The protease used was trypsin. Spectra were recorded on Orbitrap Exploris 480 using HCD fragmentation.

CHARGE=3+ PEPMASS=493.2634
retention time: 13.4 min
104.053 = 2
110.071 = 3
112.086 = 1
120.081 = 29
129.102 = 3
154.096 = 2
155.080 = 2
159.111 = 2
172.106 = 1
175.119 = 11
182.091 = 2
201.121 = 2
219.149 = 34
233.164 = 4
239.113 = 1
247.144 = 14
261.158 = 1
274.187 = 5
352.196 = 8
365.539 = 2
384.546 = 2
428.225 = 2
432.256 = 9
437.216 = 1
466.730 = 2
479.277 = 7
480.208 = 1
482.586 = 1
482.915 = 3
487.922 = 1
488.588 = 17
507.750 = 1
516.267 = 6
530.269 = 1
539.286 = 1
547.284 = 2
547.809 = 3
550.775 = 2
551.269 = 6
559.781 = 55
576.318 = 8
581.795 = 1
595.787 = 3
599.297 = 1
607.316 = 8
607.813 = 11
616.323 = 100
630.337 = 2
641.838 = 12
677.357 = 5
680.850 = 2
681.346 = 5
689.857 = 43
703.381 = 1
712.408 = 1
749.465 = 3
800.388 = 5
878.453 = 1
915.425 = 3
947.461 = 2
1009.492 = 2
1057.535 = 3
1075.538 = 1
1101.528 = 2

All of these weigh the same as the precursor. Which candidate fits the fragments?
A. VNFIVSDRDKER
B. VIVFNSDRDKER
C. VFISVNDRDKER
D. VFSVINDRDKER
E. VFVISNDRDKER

C - VFISVNDRDKER.

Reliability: 99%
Assigned peaks: y10^2 at 616.323, y9^2 at 559.781, y11^2 at 689.857, a2 at 219.149, F immonium at 120.081, b2 at 247.144, y1 at 175.119, y10-17^2 at 607.813, y3 at 432.256, y5^2 at 352.196, y10-18^2 at 607.316, y9-17^2 at 551.269, y8^2 at 516.267, y11-17^2 at 681.346, int. FI-28 at 233.164, y7-17 at 915.425, y9-18^2 at 550.775, y11-18^2 at 680.850, y9-17 at 1101.528, y7^2 at 466.730, y4 at 547.284, int. IS at 201.121, R-17 immonium at 112.086, y5 at 703.381, y8-17^2 at 507.750, int. FI at 261.158